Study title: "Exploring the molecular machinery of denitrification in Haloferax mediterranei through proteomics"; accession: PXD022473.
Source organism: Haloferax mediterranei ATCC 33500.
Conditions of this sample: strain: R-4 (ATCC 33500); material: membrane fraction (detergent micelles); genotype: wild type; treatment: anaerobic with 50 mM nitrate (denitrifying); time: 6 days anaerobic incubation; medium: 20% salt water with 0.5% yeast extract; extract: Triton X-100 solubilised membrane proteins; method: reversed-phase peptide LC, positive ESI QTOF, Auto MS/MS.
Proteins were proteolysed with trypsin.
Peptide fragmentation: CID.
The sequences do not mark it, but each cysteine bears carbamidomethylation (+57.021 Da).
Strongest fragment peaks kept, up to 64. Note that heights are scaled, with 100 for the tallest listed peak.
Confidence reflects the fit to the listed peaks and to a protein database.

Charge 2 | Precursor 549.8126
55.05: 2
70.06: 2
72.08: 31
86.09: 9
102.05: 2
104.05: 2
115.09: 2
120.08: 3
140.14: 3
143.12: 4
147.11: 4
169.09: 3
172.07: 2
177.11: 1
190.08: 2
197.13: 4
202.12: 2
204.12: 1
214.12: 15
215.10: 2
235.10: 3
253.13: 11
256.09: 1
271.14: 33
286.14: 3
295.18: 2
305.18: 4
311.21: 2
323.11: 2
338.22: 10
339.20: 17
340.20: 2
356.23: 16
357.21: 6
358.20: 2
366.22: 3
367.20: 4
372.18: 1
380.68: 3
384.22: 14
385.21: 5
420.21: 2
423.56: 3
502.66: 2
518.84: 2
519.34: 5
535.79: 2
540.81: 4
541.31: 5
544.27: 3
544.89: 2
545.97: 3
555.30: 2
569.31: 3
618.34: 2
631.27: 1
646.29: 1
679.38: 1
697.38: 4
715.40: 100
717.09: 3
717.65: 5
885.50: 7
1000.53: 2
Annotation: 147.11 y1+; 305.18 y3+; 420.21 y4+; 618.34 y6+; 715.40 y7+; 358.20 y7++; 885.50 y9+; 214.12 b2+; 271.14 b3+; 384.22 b4+; 697.38 y7-H2O+; 253.13 b3-H2O+; 366.22 b4-H2O+; 367.20 b4-NH3+; 356.23 a4+; 540.81 parent-H2O++; 172.07 int(NG); 197.13 int(PV); 215.10 int(VD); 70.06 immonium P; 72.08 immonium V; 86.09 immonium L/I; 541.31 parent-H2O++ M+1
Assignment: VNGIPVVDGTK
Assignment confidence: confident, 99%
Competing matches: none found
Elemental formula: C48H83N13O16; Backbone bonds with an ion: 7 of 10; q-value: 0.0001; Taxon: Haloferax mediterranei; Measured neutral mass: 1097.611 Da; Order taken from the database: V1-N2, G9-T10